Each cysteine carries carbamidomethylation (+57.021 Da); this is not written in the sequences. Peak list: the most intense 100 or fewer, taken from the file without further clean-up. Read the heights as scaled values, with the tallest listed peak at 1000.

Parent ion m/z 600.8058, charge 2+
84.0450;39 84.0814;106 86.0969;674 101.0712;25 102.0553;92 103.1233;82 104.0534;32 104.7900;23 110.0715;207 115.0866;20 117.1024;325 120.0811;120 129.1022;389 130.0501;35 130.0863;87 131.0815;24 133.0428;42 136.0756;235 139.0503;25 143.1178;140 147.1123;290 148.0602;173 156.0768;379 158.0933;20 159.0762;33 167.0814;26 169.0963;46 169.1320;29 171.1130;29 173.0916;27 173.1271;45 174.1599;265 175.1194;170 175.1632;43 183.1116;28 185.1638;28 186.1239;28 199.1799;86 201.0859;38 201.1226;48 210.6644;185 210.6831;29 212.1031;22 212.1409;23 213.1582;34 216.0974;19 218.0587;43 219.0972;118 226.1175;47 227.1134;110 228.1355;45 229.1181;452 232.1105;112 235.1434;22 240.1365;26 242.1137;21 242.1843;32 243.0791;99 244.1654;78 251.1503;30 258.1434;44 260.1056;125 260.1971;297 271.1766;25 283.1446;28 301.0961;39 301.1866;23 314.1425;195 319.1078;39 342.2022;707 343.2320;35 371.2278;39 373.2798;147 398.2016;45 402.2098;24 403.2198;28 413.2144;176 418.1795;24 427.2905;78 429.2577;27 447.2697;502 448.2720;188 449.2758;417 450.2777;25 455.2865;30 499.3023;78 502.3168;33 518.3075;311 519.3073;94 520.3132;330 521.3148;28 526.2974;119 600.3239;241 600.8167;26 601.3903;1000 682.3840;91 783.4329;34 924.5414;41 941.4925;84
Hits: {"VCGTTGVIVSAH": "99%"}
PTMs: only the fixed ones
Formula: C50H85N15O17S
Calculated monoisotopic mass: 1199.5969 Da
Precursor error: +0.2 ppm
Share of listed intensity explained: 21%
Cleavages seen: 8 of 11
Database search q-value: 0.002
Precursor neutral mass: 1199.597 Da
Residues whose order the peaks leave open: V1-C2, G3-T4, G6-V7
Fragment assignments:
86.10	immonium L/I
110.07	immonium H
133.04	immonium C(cam)
156.08	y1
227.11	y2
232.11	a2
240.14	int. TGV-H2O
258.14	int. TGV
260.11	b2
301.10	int. CGT-H2O
314.14	y3
319.11	int. CGT
371.23	int. TGVI
413.21	y4
418.18	b4
526.30	y5
682.38	y7
783.43	y8
941.49	y10

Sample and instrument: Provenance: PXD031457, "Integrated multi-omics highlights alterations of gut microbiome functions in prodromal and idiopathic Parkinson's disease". The sample: organism: human gut metagenome; material: feces. Protein digestion was performed with trypsin. The measurements were made on Q Exactive HF.